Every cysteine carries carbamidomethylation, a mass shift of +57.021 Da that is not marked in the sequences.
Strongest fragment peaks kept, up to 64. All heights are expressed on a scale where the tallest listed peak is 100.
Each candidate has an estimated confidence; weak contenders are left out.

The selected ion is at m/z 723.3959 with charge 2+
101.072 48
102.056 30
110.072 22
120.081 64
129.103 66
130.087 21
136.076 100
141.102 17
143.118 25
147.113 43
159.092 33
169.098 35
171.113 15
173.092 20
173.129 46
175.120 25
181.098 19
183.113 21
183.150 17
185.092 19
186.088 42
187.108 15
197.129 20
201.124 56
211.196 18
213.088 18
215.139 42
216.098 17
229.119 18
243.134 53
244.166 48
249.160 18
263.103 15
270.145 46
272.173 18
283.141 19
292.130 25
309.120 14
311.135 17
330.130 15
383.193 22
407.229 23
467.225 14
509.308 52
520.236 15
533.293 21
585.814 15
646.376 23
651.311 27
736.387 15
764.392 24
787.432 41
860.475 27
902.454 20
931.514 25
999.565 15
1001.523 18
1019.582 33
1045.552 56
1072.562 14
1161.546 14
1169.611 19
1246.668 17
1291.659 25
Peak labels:
129.103: y1-H2O
201.124: b2
1045.552: y10
270.145: b3-H2O
173.129: a2
147.113: y1
860.475: y8
931.514: y9
646.376: y6
533.293: y5
130.087: y1-NH3
183.113: b2-H2O
Match: LSSINADVLSLADK
Certainty: 99%
Could also be: -
Monoisotopic mass: 1444.7773 Da
Intensity explained: 25%
Bond coverage: 7 of 13
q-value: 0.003
Order taken from the database: L1-S2, S3-I4, D7-V8, S10-D13

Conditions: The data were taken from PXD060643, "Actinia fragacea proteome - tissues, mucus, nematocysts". Taxon: Actinia fragacea. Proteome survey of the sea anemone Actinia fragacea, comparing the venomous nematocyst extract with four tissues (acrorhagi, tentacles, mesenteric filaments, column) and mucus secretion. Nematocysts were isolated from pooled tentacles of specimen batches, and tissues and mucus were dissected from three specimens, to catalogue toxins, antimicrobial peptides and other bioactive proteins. Sample details: extract: SDT buffer protein extract, trypsin digest. Proteins were digested with trypsin. Tandem mass spectra were obtained on Q Exactive HF by means of HCD fragmentation.